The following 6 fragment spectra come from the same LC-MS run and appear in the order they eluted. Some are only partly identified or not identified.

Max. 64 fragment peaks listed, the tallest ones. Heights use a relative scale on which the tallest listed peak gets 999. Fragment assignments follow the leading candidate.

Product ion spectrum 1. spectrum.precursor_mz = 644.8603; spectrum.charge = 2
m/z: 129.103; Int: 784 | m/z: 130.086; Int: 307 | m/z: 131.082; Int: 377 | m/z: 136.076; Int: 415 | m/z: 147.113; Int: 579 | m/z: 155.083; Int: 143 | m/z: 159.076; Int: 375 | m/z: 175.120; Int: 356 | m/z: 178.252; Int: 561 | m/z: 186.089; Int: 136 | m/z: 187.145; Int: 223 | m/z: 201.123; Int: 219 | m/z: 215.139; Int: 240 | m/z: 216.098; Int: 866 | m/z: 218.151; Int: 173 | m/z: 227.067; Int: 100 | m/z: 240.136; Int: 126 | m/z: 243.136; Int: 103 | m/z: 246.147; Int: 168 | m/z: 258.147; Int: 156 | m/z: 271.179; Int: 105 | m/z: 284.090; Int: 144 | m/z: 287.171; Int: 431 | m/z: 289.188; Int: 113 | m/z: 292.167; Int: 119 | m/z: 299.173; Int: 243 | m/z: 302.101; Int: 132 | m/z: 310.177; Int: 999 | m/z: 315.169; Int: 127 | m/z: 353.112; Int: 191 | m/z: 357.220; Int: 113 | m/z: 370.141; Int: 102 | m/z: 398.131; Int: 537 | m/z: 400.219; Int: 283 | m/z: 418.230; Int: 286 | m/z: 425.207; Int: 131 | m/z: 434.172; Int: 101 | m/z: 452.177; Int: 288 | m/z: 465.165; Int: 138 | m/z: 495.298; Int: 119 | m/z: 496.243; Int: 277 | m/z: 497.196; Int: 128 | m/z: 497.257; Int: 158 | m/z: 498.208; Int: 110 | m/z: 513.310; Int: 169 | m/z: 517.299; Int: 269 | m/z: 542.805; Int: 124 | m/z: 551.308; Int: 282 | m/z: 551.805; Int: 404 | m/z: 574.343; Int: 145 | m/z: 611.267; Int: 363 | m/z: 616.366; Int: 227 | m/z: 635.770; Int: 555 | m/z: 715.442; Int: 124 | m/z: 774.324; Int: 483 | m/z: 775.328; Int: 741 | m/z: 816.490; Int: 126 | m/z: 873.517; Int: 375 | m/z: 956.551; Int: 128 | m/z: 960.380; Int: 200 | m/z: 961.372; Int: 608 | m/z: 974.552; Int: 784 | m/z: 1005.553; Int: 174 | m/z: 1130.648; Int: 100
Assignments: 147.113 -> y1 +K, 218.151 -> y2 +A, 418.230 -> y4 +AE, 517.299 -> y5 +V, 616.366 -> y6 +V, 715.442 -> y7 +V, 816.490 -> y8 +T, 873.517 -> y9 +G, 974.552 -> y10 +T, 1130.648 -> y12 +GV, 159.076 -> b2 +SA, 216.098 -> b3 +G, 315.169 -> b4 +V, 129.103 -> y1-H2O, 130.086 -> y1-NH3, 201.123 -> y2-NH3, 400.219 -> y4-H2O, 956.551 -> y10-H2O, 131.082 -> a2, 287.171 -> a4, 240.136 -> int GVT-H2O, 258.147 -> int GVT
First choice: SAGVTGTVVVAEAK
Chance of being right: 98%

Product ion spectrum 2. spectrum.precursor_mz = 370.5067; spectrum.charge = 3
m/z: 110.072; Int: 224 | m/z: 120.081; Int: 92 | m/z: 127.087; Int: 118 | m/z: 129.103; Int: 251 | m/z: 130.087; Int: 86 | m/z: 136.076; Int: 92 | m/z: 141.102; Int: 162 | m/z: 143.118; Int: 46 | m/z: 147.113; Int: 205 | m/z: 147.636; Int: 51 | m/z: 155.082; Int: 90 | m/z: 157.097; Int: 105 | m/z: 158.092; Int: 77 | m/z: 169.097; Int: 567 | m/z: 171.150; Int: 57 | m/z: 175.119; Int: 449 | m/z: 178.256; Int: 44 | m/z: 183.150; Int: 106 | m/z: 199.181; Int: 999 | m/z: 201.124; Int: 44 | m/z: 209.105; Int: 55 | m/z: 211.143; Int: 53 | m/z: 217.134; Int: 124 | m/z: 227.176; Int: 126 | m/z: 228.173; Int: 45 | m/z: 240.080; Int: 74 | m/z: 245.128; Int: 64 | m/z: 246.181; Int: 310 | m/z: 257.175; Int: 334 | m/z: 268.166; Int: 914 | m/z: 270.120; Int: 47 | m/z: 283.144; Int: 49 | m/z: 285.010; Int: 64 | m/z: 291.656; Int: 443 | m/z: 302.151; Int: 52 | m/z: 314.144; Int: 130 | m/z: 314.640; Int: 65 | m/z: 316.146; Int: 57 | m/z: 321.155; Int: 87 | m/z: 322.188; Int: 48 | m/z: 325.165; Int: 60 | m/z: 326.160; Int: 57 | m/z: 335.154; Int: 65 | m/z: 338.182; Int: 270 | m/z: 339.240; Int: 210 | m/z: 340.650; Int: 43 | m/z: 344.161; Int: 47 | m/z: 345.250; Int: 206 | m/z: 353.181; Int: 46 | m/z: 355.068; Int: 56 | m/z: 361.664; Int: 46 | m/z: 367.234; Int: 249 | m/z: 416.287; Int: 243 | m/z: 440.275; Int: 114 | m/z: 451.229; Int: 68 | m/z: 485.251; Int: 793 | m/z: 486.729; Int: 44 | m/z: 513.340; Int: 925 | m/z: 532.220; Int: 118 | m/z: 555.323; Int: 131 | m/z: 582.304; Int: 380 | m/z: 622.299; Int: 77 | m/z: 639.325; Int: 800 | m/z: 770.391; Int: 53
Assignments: 175.119 -> y1 +R, 322.188 -> y2 +F, 451.229 -> y3 +E, 486.729 -> y8²⁺, 209.105 -> b2 +HA, 158.092 -> y1-NH3, 110.072 -> imm H, 120.081 -> imm F
First choice: HAVDVVEFR plus a calcium ion in place of two protons (+37.947 Da), site not determined
Chance of being right: 40%
Not ruled out: another sequence or form, probability 60%

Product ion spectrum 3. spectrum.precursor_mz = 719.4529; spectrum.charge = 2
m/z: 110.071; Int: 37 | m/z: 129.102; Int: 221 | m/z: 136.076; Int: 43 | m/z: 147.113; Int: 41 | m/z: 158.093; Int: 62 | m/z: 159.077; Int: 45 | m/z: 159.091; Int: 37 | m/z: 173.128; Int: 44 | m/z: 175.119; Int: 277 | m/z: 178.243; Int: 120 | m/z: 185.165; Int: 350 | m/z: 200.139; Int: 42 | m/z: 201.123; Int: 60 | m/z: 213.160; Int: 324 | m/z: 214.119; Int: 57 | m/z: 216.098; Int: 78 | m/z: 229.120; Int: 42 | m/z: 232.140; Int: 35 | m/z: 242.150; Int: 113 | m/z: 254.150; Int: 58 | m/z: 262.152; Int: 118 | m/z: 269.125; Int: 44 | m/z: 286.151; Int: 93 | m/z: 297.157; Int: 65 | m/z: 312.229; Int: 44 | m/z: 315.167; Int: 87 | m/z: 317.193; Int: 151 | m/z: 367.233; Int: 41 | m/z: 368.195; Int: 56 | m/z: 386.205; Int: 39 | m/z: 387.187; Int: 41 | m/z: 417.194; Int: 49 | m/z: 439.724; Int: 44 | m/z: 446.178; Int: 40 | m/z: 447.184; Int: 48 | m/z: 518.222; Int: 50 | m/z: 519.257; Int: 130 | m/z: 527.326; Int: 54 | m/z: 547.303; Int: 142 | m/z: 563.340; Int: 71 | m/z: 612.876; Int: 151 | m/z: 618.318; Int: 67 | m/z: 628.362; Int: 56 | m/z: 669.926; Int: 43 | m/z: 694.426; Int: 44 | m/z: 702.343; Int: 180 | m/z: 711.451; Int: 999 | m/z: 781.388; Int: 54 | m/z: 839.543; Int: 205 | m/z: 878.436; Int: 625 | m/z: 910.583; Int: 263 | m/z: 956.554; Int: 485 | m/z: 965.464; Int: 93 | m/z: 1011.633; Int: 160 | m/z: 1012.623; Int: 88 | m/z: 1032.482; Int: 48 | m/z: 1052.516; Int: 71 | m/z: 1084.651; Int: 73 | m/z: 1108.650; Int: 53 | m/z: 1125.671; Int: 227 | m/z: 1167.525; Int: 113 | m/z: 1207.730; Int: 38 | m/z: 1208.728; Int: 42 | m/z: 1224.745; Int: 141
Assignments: 175.119 -> y1 +R, 232.140 -> y2 +G, 711.451 -> y7, 839.543 -> y8 +K, 910.583 -> y9 +A, 1011.633 -> y10 +T, 1125.671 -> y11 +N, 563.340 -> y11²⁺, 1224.745 -> y12 +V, 612.876 -> y12²⁺, 213.160 -> b2 +VI, 312.229 -> b3 +V, 158.093 -> y1-NH3, 694.426 -> y7-NH3, 1108.650 -> y11-NH3, 185.165 -> a2, 200.139 -> int AK, 214.119 -> int VN, 216.098 -> int NT, 297.157 -> int VNT-H2O, 315.167 -> int VNT, 367.233 -> int PGIV, 386.205 -> int VNTA
First choice: VIVNTAKPGIVIGR with an M+1 precursor
Chance of being right: 99%

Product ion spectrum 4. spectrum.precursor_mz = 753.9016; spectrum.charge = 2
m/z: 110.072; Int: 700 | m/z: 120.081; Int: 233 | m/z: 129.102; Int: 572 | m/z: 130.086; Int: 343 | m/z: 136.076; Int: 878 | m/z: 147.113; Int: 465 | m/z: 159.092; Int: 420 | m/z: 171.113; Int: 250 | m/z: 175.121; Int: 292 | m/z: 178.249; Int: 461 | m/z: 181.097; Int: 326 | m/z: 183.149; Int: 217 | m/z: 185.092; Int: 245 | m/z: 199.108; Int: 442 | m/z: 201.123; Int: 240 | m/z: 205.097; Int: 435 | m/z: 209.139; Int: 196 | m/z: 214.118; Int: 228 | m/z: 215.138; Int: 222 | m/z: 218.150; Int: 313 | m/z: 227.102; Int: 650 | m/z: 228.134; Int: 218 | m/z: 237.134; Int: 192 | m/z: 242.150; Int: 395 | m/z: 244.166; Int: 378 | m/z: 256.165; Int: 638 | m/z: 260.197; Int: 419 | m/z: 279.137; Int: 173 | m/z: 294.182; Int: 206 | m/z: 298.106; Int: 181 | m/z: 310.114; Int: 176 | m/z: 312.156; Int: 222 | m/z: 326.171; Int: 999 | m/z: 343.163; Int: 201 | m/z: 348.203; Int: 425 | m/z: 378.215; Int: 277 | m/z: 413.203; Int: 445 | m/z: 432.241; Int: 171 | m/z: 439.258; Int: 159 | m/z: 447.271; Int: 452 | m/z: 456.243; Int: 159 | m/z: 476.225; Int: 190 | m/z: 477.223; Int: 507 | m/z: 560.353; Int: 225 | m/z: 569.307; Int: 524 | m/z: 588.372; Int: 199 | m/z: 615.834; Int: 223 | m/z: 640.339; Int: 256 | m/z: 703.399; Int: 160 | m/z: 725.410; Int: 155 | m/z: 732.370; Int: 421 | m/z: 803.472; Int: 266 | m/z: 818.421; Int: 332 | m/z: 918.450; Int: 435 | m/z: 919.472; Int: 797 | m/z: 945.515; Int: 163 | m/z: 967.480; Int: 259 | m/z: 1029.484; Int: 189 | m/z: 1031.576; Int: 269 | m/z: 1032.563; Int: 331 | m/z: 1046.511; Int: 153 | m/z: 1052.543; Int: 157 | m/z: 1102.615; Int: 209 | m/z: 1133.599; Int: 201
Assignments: 147.113 -> y1 +K, 588.372 -> y6, 803.472 -> y9 +GTG, 1031.576 -> y11 +N(+0.98)L, 1102.615 -> y12 +A, 129.102 -> y1-H2O, 130.086 -> y1-NH3, 185.092 -> b2-H2O
First choice: TTTTAN(+0.98)LGTGLASLGK
Chance of being right: 70%
Not ruled out: another sequence or form, probability 30%

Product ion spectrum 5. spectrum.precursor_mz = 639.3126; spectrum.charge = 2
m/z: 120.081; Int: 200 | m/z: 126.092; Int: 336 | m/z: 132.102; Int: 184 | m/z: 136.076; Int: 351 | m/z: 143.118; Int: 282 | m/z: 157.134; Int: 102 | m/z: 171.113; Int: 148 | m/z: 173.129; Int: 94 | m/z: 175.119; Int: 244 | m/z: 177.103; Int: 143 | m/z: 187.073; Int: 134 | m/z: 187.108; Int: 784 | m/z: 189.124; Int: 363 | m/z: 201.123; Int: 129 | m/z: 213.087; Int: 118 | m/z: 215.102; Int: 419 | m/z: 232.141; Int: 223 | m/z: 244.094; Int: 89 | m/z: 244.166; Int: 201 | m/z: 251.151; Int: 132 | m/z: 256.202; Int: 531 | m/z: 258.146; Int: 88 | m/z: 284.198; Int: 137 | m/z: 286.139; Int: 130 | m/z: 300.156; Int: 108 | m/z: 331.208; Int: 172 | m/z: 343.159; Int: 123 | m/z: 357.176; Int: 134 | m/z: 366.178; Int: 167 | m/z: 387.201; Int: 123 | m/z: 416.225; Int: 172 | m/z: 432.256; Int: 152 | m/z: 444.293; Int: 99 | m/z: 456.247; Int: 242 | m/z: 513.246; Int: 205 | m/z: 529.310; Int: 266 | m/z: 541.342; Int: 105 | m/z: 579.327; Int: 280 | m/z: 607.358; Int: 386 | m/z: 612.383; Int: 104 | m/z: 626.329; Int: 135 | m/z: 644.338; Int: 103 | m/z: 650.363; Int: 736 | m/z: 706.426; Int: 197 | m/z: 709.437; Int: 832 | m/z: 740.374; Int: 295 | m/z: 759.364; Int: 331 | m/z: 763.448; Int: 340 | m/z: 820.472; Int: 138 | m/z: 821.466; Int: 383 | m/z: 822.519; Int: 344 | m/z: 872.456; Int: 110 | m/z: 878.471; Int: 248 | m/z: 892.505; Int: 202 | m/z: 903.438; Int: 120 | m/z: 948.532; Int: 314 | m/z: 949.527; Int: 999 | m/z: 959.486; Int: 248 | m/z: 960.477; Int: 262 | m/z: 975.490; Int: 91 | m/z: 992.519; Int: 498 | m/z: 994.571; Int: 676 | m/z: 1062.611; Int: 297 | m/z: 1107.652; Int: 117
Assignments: 132.102 -> y1 +L, 189.124 -> y2 +G, 251.151 -> b2 +IH, 366.178 -> b3 +D, 513.246 -> b4 +F, 626.329 -> b5 +I, 740.374 -> b6 +N, 903.438 -> b7 +Y, 171.113 -> y2-H2O, 300.156 -> y3-H2O, 357.176 -> y4-H2O, 120.081 -> imm F, 136.076 -> imm Y
First choice: IHDFINYGEGL
Chance of being right: 90%

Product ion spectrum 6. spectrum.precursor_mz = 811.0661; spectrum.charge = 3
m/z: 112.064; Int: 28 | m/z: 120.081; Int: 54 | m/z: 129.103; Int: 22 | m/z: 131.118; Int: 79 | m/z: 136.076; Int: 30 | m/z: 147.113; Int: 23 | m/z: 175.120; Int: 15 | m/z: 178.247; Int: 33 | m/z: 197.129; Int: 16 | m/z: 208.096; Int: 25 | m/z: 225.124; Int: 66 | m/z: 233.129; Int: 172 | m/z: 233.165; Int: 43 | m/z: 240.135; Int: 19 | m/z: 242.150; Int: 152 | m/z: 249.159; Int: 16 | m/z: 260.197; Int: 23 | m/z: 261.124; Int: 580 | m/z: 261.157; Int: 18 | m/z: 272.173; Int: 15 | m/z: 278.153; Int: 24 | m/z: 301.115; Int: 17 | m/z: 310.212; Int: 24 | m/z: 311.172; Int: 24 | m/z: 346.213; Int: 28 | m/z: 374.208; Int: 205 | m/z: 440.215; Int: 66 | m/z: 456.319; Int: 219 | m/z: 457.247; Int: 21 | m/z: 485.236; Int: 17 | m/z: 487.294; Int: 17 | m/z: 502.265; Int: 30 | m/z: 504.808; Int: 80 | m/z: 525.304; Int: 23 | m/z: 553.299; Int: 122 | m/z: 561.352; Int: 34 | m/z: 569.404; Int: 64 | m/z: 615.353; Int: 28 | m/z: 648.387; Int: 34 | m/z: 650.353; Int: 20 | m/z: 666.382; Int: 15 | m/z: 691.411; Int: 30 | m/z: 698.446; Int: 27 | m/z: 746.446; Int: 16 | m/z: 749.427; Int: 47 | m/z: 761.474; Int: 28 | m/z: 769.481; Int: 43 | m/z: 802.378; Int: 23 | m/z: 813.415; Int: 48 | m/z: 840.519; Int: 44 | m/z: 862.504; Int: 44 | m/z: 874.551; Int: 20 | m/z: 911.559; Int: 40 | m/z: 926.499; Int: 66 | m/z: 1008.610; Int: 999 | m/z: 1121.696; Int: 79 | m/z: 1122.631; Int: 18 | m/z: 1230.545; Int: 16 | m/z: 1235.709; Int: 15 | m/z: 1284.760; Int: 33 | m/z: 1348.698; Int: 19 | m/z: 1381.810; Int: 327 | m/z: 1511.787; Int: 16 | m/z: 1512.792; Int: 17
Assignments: 175.120 -> y1 +R, 272.173 -> y2 +P, 648.387 -> y5 +FTK, 761.474 -> y6 +I, 874.551 -> y7 +I, 1348.698 -> y11, 1511.787 -> y12 +Y, 261.157 -> b2 +FL, 233.165 -> a2, 120.081 -> imm F, 136.076 -> imm Y, 1512.792 -> y12 M+1
First choice: FLNGEMVEYDETEIIFTKPR
Chance of being right: 85%
Not ruled out: another sequence or form, probability 15%

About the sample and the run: Origin (species): Moorella thermoacetica ATCC 39073. The sample: strain: ATCC 39073. The protein sample was treated with trypsin for digestion. Spectra from Orbitrap Fusion Lumos, fragmentation method HCD.